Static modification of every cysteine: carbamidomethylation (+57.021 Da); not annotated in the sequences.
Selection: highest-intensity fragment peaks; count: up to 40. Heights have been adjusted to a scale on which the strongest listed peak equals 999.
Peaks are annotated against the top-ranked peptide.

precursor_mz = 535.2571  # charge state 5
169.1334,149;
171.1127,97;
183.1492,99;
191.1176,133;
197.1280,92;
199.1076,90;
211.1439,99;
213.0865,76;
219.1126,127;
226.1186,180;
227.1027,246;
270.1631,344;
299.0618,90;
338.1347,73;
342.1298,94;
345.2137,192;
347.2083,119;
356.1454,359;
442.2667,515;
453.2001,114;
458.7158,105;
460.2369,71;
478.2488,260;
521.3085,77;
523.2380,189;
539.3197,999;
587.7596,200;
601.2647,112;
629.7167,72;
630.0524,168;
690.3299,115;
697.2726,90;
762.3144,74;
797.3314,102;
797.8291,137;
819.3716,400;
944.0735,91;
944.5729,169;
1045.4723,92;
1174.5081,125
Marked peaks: no assignments
First choice: no confident match

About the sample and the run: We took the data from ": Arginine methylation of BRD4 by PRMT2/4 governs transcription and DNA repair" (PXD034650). The sample under study is from Homo sapiens. Conditions of this sample: strain: HEK293T; material: Myc-BRD4 immunoprecipitate gel band; genotype: overexpression of Myc-BRD4. enzyme=trypsin. Instrument: Orbitrap Fusion Lumos; fragmentation: HCD.